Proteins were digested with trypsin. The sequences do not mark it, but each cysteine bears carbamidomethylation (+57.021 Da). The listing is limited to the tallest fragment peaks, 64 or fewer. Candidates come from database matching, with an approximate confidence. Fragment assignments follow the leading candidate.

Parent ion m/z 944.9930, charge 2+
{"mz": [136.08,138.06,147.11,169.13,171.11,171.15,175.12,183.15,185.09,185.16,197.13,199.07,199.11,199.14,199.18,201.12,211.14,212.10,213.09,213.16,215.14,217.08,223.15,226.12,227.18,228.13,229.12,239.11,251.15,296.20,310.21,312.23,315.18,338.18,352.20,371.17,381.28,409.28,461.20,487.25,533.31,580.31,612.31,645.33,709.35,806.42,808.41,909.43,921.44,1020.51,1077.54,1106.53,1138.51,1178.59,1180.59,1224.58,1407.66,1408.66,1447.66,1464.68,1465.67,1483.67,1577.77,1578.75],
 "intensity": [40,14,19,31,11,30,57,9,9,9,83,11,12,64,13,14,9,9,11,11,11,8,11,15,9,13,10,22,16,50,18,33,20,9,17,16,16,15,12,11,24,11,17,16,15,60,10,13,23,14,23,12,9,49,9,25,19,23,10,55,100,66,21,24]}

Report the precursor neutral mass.
Using (m/z − 1.00728) × 2, the mass is 1887.971 Da.

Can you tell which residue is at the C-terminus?
That is arginine (R).

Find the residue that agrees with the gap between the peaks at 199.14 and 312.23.
Observed 113.09, residue mass 113.08, matched to leucine or isoleucine (L/I).

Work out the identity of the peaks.
171.15 a2, 175.12 y1, 199.14 b2, 228.13 int LGG, 312.23 b3, 533.31 y5, 806.42 y7, 921.44 y8, 1020.51 y9, 1077.54 y10, 1178.59 y11, 1407.66 y14, 1408.66 y14 isotope, 1447.66 y15-NH3, 1464.68 y15, 1577.77 y16

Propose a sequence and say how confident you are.
  VVILGGGDTGVDCIATSVR: almost certain, 99%

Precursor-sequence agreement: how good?
That is an error of -0.5 ppm, since the calculated m/z is 944.9935.

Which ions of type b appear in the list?
b2 and b3.